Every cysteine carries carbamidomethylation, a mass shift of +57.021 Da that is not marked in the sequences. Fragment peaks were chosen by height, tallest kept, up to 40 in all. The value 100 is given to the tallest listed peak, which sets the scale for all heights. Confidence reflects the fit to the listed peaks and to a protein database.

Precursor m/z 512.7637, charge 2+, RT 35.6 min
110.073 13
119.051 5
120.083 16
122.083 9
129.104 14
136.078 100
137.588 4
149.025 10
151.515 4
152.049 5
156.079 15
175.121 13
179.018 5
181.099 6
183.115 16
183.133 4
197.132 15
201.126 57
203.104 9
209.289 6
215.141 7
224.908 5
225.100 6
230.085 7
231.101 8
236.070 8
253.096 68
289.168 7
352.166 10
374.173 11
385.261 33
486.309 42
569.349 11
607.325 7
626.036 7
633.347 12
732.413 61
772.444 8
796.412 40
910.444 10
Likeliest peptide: EVYM(ox)TPLR
Conf.: 0.99
Modified residues: oxidation on M4
Elemental formula: C45H73N11O14S
Calculated monoisotopic mass: 1023.5059 Da
Intensity explained: 55%
Organism: Homo sapiens
Neutral mass: 1023.513 Da
Ions assigned:
| m/z | ion |
|---|---|
| 136.078 | immonium Y |
| 175.121 | y1 |
| 201.126 | a2 |
| 374.173 | b3-H2O |
| 385.261 | y3 |
| 486.309 | y4 |
| 569.349 | y5-CH4SO |
| 633.347 | y5 |
| 732.413 | y6-CH4SO |
| 796.412 | y6 |

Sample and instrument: Sample origin: Homo sapiens. Proteins were digested with trypsin. The technique used to fragment the peptides was HCD.